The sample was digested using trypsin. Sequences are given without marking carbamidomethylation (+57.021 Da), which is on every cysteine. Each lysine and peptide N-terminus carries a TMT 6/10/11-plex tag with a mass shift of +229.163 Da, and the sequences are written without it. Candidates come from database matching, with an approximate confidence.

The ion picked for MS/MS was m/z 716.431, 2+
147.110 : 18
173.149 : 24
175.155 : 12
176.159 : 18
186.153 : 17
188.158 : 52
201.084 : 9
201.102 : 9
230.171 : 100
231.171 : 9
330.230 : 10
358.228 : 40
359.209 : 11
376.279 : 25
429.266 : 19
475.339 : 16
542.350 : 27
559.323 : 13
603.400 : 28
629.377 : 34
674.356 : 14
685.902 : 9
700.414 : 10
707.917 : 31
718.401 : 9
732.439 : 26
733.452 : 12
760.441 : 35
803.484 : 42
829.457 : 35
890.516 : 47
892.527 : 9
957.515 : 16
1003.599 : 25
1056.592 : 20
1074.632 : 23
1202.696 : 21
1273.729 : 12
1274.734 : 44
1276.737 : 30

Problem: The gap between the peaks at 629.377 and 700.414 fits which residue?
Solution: gap=71.037; residue=alanine (A); residue mass=71.037

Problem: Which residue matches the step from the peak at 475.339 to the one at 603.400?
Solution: The match is glutamine (Q): gap 128.061, residue mass 128.059.

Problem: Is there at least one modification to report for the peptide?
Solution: Nope.

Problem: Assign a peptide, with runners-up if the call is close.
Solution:
1. QALSAEQVK [99%]

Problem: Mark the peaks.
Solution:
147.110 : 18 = ?
173.149 : 24 = ?
175.155 : 12 = ?
176.159 : 18 = ?
186.153 : 17 = ?
188.158 : 52 = ?
201.084 : 9 = AE internal
201.102 : 9 = ?
230.171 : 100 = intact tag
231.171 : 9 = ?
330.230 : 10 = a1
358.228 : 40 = b1
359.209 : 11 = ?
376.279 : 25 = y1
429.266 : 19 = b2
475.339 : 16 = y2
542.350 : 27 = b3
559.323 : 13 = ?
603.400 : 28 = y3
629.377 : 34 = b4
674.356 : 14 = ?
685.902 : 9 = ?
700.414 : 10 = b5
707.917 : 31 = precursor-17^2+
718.401 : 9 = ?
732.439 : 26 = y4
733.452 : 12 = ?
760.441 : 35 = ?
803.484 : 42 = y5
829.457 : 35 = b6
890.516 : 47 = y6
892.527 : 9 = ?
957.515 : 16 = b7
1003.599 : 25 = y7
1056.592 : 20 = b8
1074.632 : 23 = y8
1202.696 : 21 = ?
1273.729 : 12 = ?
1274.734 : 44 = ?
1276.737 : 30 = ?

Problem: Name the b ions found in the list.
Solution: b1, b2, b3, b4, b5, b6, b7 and b8.

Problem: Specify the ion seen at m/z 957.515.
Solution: mz=957.515; ion=b7; description=the first 7 residues (QALSAEQ), charge 1+